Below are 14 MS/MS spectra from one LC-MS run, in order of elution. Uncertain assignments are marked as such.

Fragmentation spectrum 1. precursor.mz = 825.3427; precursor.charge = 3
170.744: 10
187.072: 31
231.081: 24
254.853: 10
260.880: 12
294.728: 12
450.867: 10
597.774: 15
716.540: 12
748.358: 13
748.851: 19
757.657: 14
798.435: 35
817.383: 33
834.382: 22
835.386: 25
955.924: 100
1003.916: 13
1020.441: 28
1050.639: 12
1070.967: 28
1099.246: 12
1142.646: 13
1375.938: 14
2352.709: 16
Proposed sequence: GEM(ox)TEGGEGDENQGGPDQGNRPAR (0.90)
Formula: C94H148N34O43S | Explained intensity: 48%
Assigned peaks:
mz,ion
955.92,y(19)++
798.44,y(7)
187.07,b(2)
1020.44,y(20)++
1070.97,y(21)++
834.38,y(16)++
748.36,y(14)++

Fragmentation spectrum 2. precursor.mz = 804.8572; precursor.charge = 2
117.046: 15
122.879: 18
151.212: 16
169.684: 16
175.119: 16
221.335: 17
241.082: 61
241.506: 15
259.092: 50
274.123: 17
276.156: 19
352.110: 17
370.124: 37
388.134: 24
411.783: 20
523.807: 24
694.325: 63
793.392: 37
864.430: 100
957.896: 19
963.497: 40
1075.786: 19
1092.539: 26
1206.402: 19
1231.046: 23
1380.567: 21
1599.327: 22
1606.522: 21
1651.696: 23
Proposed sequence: EEEEEVAVTESTEK (0.99)
Formula: C65H105N15O32 | Explained intensity: 56%
Assigned peaks:
mz,ion
864.43,y(8)
694.33,y(6)
241.08,b(2)-H2O
259.09,b(2)
963.50,y(9)
370.12,b(3)-H2O
793.39,y(7)
1092.54,y(10)
388.13,b(3)
276.16,y(2)

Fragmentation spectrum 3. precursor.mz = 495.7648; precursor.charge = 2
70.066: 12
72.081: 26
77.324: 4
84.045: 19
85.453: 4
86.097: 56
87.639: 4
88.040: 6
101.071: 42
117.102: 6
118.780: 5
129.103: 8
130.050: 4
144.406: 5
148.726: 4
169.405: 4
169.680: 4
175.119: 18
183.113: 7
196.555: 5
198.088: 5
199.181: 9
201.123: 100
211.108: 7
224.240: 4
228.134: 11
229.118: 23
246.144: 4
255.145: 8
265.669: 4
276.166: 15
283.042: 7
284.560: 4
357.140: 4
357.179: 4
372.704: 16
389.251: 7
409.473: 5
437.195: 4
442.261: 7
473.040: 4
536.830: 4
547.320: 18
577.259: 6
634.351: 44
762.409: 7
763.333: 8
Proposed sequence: DLQSGTLTR (0.99)
Formula: C40H71N13O16 | Explained intensity: 65%
Assigned peaks:
mz,ion
201.12,a(2)
86.10,immonium L/I
634.35,y(6)
101.07,immonium Q
229.12,b(2)
84.05,immonium Q-NH3
175.12,y(1)
547.32,y(5)
372.70,y(7)-H2O++
276.17,y(2)
211.11,b(2)-H2O
762.41,y(7)
389.25,y(3)
88.04,a(1)
357.18,b(3)

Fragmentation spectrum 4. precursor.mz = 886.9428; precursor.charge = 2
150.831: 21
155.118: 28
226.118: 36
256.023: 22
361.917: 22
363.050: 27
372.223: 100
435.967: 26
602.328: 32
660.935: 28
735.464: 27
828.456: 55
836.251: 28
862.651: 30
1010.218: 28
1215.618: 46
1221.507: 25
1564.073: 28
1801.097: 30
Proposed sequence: VMQQAMQQSQQLPQK (0.60); alternatively none of these (0.40)
Assigned peaks:
mz,ion
372.22,y(3)
828.46,y(7)
1215.62,y(10)

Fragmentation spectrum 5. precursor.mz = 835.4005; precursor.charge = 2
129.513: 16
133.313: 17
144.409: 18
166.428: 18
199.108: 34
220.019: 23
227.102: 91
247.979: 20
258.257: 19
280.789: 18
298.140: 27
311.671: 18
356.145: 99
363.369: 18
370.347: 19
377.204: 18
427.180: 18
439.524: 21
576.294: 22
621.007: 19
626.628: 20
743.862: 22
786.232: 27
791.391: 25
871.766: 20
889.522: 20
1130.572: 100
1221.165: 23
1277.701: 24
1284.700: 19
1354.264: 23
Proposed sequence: (ac)-AAPEEPELSQAQTEK (0.90)
Formula: C70H112N18O29 | Explained intensity: 19%
Assigned peaks:
mz,ion
1130.57,y(10)
791.39,y(7)
576.29,y(5)
377.20,y(3)

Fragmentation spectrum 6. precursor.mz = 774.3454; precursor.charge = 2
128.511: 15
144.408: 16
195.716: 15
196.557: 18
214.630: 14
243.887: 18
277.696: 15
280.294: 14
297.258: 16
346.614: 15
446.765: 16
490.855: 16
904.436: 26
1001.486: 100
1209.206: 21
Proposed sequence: SDNETPMPMLQER (0.60); alternatively none of these (0.40)
Assigned peaks:
mz,ion
1001.49,y(8)
904.44,y(7)

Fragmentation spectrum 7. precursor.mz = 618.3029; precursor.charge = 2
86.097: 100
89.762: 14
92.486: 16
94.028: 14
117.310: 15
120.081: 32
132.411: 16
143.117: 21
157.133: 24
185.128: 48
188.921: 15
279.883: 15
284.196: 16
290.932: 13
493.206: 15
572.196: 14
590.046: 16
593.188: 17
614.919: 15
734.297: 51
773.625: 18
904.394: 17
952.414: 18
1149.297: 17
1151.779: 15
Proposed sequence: IAVAFPEDMDK (0.90)
Formula: C55H86N12O18S | Explained intensity: 50%
Assigned peaks:
mz,ion
86.10,immonium L/I
734.30,y(6)
185.13,b(2)
120.08,immonium F
157.13,a(2)
952.41,y(8)
284.20,b(3)

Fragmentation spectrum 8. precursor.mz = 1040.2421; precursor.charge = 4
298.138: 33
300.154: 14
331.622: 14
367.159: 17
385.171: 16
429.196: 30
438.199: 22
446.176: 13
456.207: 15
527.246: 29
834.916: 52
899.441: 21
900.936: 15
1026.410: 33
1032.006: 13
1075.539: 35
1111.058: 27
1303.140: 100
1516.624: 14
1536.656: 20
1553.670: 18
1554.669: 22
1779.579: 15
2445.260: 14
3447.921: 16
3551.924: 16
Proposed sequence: ADLEPQEDNNAQEVPAESAAPALEPQLAERPEESAATNR (0.60); alternatively none of these (0.40)
Assigned peaks:
mz,ion
1303.14,y(25)++
834.92,y(15)++
1075.54,y(20)++
298.14,internal-PAE
429.20,b(4)
527.25,internal-PAESAA
1111.06,y(21)++
1554.67,b(14) iso1
899.44,y(16)++
1553.67,b(14)
385.17,internal-PAES
456.21,internal-PAESA
300.15,b(3)

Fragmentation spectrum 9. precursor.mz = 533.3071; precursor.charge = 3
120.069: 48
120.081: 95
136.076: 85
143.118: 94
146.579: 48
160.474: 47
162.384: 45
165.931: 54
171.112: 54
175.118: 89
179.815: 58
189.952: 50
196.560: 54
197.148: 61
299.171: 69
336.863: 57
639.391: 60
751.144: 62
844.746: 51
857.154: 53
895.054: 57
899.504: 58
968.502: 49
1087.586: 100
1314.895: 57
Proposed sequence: GIQIVTSPYTIHLR (0.90)
Formula: C73H120N20O20 | Explained intensity: 39%
Assigned peaks:
mz,ion
1087.59,y(9)
143.12,a(2)
175.12,y(1)
136.08,immonium Y
299.17,b(3)
639.39,y(5)
899.50,y(7)
171.11,b(2)

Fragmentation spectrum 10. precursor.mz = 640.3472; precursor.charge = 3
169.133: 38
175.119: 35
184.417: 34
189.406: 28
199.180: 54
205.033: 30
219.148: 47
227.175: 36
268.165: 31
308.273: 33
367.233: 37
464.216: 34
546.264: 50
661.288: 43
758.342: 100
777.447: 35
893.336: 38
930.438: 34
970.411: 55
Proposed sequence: LIAEPVPGIVATPDEGNAR (0.90)
Formula: C84H139N23O28 | Explained intensity: 57%
Assigned peaks:
mz,ion
758.34,y(7)
199.18,a(2)
546.26,y(5)
661.29,y(6)
367.23,internal-VPGI
227.18,b(2)
777.45,b(8)
175.12,y(1)
930.44,y(9)
268.17,internal-PGI

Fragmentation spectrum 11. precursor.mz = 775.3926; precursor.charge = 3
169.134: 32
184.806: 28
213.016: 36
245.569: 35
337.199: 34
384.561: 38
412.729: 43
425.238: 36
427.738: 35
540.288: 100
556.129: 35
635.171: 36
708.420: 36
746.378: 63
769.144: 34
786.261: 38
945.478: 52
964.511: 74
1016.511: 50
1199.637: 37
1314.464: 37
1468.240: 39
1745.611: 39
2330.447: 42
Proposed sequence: RTGPGAPVLDSADAAAQFIDSHK (0.60); alternatively none of these (0.40)
Assigned peaks:
mz,ion
540.29,b(6)
964.51,b(10)
746.38,y(6)
945.48,y(8)
1016.51,y(9)
425.24,internal-PVLD

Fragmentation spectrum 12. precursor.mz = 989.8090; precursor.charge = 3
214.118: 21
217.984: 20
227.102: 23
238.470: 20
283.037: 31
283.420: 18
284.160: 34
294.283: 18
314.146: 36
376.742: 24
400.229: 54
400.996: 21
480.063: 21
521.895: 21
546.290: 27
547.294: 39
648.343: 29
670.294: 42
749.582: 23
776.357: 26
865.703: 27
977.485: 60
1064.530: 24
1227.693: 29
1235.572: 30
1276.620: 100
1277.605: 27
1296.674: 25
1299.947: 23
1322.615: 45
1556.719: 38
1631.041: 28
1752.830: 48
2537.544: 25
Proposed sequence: ANQC(cam)PVPVSYVPVSFSGNSPTMTFPQR (0.90)
Formula: C131H199N35O40S2 | Explained intensity: 47%
Assigned peaks:
mz,ion
977.49,y(8)
400.23,y(3)
1752.83,y(16)
1322.62,y(12)
670.29,b(6)
547.29,y(4)
1556.72,y(14)
314.15,b(3)
284.16,internal-PVS
1235.57,y(11)
648.34,y(5)
546.29,internal-PVSYV
1064.53,y(9)

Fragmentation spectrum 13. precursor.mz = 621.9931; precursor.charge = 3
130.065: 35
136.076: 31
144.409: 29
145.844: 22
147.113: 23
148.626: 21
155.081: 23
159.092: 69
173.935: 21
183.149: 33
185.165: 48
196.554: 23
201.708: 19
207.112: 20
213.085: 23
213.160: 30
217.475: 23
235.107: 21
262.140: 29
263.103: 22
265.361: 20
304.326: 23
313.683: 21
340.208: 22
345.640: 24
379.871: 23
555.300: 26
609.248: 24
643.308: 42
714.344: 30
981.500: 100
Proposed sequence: VLWENIQPGLAYAFDK (0.90)
Formula: C89H130N20O24 | Explained intensity: 53%
Assigned peaks:
mz,ion
981.50,y(9)
159.09,immonium W
185.17,a(2)
643.31,y(5)
136.08,immonium Y
213.16,b(2)
714.34,y(6)
262.14,y(2)
147.11,y(1)
155.08,internal-PG
263.10,internal-FD
235.11,internal-AY
207.11,internal-AY-CO

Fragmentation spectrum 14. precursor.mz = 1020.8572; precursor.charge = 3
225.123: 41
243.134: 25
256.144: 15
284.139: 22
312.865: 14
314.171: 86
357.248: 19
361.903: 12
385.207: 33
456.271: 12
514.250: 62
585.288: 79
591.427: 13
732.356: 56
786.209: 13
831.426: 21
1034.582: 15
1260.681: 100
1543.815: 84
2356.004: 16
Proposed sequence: (ac)-SLAAEAFVSQLSAAEPWPETATLYQPLK (0.90)
Formula: C141H214N32O44 | Explained intensity: 89%
Assigned peaks:
mz,ion
1260.68,y(11)
314.17,b(3)
1543.82,y(13)
585.29,b(6)
514.25,b(5)
732.36,b(7)
225.12,b(2)-H2O
385.21,b(4)
243.13,b(2)
284.14,internal-PW
831.43,b(8)
357.25,y(3)
1034.58,y(9)
256.14,internal-PW-CO

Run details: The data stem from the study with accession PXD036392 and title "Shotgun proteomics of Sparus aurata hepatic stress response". The origin of the sample is Sparus aurata. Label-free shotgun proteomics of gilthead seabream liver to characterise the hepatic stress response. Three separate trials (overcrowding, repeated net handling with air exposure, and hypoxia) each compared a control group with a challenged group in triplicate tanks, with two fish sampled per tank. Sample details: material: liver; trial: overcrowding; time: 54 days. Enzymatic digestion was performed using trypsin. Spectra were acquired on Q Exactive.